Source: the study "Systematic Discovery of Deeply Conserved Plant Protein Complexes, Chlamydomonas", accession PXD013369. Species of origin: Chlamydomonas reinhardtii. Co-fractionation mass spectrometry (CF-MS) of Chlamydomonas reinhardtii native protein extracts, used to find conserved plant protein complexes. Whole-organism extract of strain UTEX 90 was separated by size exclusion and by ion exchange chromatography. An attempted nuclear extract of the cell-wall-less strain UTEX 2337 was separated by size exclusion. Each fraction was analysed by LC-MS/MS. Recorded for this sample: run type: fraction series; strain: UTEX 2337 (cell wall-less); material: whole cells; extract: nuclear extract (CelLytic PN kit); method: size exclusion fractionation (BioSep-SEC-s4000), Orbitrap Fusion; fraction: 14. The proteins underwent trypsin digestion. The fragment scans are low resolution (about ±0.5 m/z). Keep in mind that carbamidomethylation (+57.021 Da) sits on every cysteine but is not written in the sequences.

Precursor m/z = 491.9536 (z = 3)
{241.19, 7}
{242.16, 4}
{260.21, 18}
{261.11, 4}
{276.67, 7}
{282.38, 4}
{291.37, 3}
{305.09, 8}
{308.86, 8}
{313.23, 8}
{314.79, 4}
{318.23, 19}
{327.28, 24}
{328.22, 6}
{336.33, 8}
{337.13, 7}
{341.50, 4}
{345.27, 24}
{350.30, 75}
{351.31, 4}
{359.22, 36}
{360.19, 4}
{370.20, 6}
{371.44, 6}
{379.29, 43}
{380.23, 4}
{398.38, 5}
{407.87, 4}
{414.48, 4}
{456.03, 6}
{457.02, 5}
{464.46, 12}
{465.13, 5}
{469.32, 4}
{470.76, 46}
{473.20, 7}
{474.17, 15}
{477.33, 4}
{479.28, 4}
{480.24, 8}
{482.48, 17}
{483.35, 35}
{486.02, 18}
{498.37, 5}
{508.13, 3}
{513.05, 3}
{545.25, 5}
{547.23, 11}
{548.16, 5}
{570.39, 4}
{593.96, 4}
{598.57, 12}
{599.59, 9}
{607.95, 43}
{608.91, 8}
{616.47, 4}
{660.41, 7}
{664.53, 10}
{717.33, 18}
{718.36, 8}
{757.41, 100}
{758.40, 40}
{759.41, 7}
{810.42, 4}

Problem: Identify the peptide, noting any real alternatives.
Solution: RKLM[Oxidation]TAPLSAELK 99%

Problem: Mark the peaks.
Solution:
757.41,y7
350.30,b6-H2O++
607.95,b11++
379.29,y7++
758.40,y7 13C
359.22,b6++
260.21,y2
486.02,p-H2O+++
717.33,b6
464.46,b8++
547.23,y5
664.53,b12++
718.36,b6 13C
660.41,y6
545.25,b4
548.16,y5 13C
398.38,b3

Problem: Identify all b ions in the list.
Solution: b3, b4, b6, b8, b11 and b12.